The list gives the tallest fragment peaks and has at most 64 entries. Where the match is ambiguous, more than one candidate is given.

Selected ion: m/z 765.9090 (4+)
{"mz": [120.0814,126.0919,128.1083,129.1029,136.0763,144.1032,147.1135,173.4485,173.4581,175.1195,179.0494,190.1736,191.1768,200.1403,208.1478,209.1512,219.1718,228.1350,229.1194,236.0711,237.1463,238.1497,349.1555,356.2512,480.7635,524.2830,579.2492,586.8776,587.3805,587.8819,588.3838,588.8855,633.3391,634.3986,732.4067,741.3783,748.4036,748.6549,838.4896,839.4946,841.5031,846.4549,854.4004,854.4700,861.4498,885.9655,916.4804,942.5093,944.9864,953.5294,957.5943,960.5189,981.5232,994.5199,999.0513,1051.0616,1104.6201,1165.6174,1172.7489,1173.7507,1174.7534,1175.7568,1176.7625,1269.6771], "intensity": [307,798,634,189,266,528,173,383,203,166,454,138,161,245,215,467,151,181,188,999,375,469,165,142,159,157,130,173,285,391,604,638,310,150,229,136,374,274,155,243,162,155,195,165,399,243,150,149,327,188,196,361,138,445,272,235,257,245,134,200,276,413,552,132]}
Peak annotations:
y1	147.11
y5	633.34
y6	732.41
y7	861.45
y8	960.52
y8++	480.76
y16++	885.97
y17++	942.51
y18++	999.05
y23+++	846.45
b5	524.28
b8	854.40
b17++	916.48
b18++	944.99
b19++	994.52
b20++	1051.06
y1-H2O	129.10
AGV internal	228.14
imm(F)	120.08
Match: APQNIDTNPIIIGHEFAGVIVEVGDKWK, 90%
Formula: C140H218N36O41
Matched intensity: 25%
Backbone bonds with an ion: 13 of 27
Neutral mass: 3059.607 Da
Stretches of unproven order: A1-I5, D6-N8, P9-I10, G13-A17, G24-W27

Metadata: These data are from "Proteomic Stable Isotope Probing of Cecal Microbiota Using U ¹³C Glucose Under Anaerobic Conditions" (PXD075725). Experimental condition: organism: mouse cecal microbiota; treatment: 100% U-13C glucose labelling; medium: deoxygenated M9 medium with 0.3 g/L sodium thioglycolate; setting: anaerobic incubation. Proteolysis: trypsin. MS instrument: Orbitrap Fusion Lumos | fragmentation: HCD.